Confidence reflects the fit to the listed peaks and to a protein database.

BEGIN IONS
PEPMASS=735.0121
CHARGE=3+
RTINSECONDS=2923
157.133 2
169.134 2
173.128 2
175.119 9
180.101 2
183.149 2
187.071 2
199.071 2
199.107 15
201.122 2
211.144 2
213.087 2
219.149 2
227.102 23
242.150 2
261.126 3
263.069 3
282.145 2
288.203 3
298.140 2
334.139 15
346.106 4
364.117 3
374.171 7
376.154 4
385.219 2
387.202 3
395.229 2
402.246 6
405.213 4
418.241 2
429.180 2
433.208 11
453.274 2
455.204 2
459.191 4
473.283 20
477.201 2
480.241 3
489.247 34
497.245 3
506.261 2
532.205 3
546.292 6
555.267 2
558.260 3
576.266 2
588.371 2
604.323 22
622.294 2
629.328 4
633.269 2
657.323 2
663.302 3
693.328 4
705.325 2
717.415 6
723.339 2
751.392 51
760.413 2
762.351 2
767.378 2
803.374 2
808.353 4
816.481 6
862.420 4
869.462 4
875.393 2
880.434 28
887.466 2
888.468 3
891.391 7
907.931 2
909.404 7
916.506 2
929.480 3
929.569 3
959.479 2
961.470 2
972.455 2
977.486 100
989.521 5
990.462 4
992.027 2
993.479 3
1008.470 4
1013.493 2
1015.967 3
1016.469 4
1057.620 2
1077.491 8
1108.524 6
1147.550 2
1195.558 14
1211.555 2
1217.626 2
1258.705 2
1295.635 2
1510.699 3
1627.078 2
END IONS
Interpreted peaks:
ion	m/z
y_1	175.119
y_2	288.203
y_3	402.246
y_4	473.283
y_5	604.323
y_6	751.392
y_7	880.434
y_8	977.486
y_8++	489.247
y_9	1108.524
y_10	1195.558
y_13	1510.699
b_2	187.071
b_3	334.139
b_4	433.208
b_5	546.292
b_6	693.328
b_7	808.353
b_8	909.404
b_9	1008.470
y_3-NH3	385.219
y_7-H2O	862.420
y_8-H2O	959.479
y_8-H2O++	480.241
b_6-CH4SO	629.328
b_8-H2O	891.391
b_9-H2O	990.462
b_10-H2O	1077.491
a_4	405.213
internal-TV-CO	173.128
internal-PE-CO	199.107
internal-TV	201.122
internal-PE	227.102
internal-LM(ox)	261.126
internal-M(ox)D	263.069
internal-M(ox)DT-H2O	346.106
internal-M(ox)DT	364.117
internal-PEF	374.171
internal-LM(ox)D	376.154
internal-LM(ox)DT	477.201
Proposed peptides:
- ADFVLM(ox)DTVSMPEFMANLR 99%
Mods: oxidation on M6
Molecular formula: C96H151N23O30S3
Monoisotopic mass: 2202.0159 Da
Error: -0.7 ppm
Intensity explained: 77%
Backbone bonds with an ion: 17 of 18
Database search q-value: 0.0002
Source protein: Unconventional myosin-Id (MYO1D, O94832)
Protein positions: 12-30
Protein's organism: Homo sapiens
Measured neutral mass: 2202.014 Da

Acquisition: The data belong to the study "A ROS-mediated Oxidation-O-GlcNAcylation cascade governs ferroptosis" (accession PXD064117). The sample originates from Homo sapiens. Recorded for this sample: material: gel band of OGT protein; extract: SDS-PAGE in-gel trypsin digest. Digestion enzyme: trypsin. The spectra come from Orbitrap Fusion Lumos, and fragmentation was by HCD.